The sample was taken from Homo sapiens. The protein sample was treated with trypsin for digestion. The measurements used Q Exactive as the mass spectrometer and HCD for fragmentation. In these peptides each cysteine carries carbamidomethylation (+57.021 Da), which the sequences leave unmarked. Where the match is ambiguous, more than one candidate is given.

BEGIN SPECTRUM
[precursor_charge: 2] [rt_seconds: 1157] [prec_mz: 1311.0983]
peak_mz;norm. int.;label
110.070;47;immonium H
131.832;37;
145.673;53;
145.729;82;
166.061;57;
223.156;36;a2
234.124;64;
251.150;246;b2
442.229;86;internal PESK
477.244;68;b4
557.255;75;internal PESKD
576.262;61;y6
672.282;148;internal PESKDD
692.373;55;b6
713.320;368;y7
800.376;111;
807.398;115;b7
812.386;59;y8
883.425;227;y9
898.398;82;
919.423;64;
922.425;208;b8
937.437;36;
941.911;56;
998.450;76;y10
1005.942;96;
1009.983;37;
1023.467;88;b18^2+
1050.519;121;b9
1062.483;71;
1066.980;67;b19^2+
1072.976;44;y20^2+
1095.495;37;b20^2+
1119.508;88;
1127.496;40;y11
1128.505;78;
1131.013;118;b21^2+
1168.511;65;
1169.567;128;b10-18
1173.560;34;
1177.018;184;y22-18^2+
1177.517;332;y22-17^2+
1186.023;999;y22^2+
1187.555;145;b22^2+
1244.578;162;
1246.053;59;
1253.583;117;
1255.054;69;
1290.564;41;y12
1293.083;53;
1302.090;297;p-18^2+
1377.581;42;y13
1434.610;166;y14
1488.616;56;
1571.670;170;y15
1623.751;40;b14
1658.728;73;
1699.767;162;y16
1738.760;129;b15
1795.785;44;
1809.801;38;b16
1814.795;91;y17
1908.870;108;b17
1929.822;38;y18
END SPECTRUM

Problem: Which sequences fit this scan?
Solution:
#1 LHPESKDDKHGSYEDAVHSGALND 99%

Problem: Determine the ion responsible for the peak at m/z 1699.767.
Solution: What appears at m/z 1699.767 is y16, namely the last 16 residues (KHGSYEDAVHSGALND), charge 1+.

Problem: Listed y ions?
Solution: y6, y7, y8, y9, y10, y11, y12, y13, y14, y15, y16, y17, y18, y20 and y22.

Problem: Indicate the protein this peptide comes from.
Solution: T-complex protein 1 subunit alpha (TCP1, P17987), residues 533 to 556.